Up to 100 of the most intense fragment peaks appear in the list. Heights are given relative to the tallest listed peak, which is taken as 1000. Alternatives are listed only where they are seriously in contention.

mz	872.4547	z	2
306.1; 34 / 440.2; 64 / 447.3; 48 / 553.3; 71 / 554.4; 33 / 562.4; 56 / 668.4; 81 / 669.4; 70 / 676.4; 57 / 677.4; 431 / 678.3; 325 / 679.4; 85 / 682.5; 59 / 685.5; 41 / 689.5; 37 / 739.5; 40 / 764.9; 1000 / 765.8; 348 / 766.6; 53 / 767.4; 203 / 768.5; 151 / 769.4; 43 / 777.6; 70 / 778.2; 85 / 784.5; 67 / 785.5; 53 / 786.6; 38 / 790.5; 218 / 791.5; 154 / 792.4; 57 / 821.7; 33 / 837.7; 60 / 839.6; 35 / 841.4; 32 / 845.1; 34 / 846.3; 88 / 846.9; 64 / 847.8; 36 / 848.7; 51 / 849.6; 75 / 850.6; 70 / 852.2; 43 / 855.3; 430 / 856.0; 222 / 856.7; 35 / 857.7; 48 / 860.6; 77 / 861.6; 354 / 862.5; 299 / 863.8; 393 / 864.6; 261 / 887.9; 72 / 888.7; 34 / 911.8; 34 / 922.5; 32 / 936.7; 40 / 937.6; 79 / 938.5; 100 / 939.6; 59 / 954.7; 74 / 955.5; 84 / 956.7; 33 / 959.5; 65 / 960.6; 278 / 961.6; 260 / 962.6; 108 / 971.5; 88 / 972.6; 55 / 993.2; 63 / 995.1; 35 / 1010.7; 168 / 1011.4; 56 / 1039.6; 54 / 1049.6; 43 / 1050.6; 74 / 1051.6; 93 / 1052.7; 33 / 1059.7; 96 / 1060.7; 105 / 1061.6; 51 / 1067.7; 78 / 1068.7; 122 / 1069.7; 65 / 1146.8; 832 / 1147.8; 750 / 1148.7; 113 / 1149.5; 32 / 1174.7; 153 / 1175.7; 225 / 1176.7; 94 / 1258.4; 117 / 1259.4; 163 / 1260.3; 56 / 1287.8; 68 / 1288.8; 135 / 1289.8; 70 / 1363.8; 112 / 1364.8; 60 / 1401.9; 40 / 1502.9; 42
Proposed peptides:
#1 QNTLLDVVAIN[+0.9840]DSGGVK	0.98
Modified residues: deamidation on N11
Precursor error: -5.8 ppm
Explained intensity: 24%
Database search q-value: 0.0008
Precursor neutral mass: 1742.895 Da
Assignments: 440.2 = b4-NH3; 447.3 = y5; 553.3 = b5-NH3; 554.4 = b5-NH3 13C; 562.4 = y6; 668.4 = b6-NH3; 677.4 = y7; 685.5 = b6; 767.4 = b7-NH3; 784.5 = b7; 790.5 = y8; 861.6 = y9; 863.8 = parent-H2O²⁺; 936.7 = b9-H2O; 937.6 = b9-NH3; 954.7 = b9; 960.6 = y10; 1049.6 = b10-H2O; 1050.6 = b10-NH3; 1059.7 = y11; 1067.7 = b10; 1174.7 = y12; 1287.8 = y13

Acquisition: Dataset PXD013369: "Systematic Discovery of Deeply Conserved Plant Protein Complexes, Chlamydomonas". Organism(s): Chlamydomonas reinhardtii. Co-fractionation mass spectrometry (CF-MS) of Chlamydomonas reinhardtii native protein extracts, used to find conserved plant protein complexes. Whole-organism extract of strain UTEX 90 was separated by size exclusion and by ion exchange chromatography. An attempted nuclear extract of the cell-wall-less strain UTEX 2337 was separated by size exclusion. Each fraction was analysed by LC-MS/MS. Sample details: run type: fraction series; strain: UTEX 2337 (cell wall-less); material: whole cells; extract: nuclear extract (CelLytic PN kit); method: size exclusion fractionation (BioSep-SEC-s4000), Orbitrap Fusion; fraction: 34. Protease for the digest: trypsin. Low-resolution MS/MS; allow 0.5 m/z on fragment masses.